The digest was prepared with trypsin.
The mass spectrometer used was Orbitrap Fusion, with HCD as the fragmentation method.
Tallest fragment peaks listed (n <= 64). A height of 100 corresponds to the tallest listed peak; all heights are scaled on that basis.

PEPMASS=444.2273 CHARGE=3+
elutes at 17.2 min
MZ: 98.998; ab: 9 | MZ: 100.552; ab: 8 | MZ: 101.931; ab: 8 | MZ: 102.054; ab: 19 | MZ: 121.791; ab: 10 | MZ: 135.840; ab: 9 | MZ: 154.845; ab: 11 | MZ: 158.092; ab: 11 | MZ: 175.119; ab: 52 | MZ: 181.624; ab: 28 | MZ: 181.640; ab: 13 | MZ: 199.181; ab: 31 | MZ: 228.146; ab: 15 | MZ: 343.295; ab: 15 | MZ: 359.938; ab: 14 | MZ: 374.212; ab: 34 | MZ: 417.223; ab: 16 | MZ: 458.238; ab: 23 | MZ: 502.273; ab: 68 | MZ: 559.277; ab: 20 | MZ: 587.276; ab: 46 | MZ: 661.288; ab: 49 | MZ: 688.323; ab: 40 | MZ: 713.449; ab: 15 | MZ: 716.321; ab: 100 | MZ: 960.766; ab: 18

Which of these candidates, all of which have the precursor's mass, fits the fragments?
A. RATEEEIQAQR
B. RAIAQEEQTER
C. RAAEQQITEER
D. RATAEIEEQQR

Pick A, RATEEEIQAQR. How many b and y ions match? 7 for A, 2 for B, 2 for C and 2 for D.

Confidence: firm
Identified fragments: imm(E) = 102.054; y1-17 = 158.092; y1 = 175.119; b2 = 228.146; y3 = 374.212; b4 = 458.238; y4 = 502.273; b5 = 587.276; a6 = 688.323; b6 = 716.321